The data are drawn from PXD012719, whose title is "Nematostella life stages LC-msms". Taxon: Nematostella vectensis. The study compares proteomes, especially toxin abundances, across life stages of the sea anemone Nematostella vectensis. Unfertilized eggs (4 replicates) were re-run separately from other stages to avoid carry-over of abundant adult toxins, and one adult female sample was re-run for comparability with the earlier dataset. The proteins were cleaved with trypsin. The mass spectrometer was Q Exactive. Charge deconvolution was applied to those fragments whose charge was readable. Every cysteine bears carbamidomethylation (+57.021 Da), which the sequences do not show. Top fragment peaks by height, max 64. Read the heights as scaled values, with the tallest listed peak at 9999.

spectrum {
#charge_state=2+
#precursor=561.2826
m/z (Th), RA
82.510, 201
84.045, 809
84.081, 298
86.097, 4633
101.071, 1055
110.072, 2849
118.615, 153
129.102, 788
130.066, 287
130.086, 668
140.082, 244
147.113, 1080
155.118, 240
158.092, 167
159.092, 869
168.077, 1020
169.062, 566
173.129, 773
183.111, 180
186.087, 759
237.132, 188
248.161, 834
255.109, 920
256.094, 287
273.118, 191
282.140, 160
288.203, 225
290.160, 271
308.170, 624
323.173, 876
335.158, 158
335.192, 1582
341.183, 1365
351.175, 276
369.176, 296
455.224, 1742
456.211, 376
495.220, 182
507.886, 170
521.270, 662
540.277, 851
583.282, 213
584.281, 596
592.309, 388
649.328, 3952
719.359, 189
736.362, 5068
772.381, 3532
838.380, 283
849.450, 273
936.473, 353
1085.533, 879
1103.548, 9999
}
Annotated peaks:
147.113: y1 +K
248.161: y2 +T
335.192: y3 +S
521.270: y4 +W
592.309: y5 +A
649.328: y6 +G
736.362: y7 +S
849.450: y8 +L
936.473: y9 +S
186.087: b2 +QG
273.118: b3 +S
129.102: y1-H2O
130.086: y1-NH3
168.077: b2-H2O
169.062: b2-NH3
255.109: b3-H2O
256.094: b3-NH3
369.176: b4-NH3
455.224: b5-H2O
456.211: b5-NH3
583.282: b7-H2O
101.071: a1
158.092: a2
84.045: immonium Q-NH3
84.081: immonium K-NH3
86.097: immonium L/I
159.092: immonium W
Sequences that fit: {"QGSLSGAWSTK": "99%"}
PTMs: none | Theoretical neutral mass: 1120.5513 Da | Error: -0.6 ppm | Cleavages seen: 9 of 10 | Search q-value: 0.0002 | Residues the ladder does not order: Q1-G2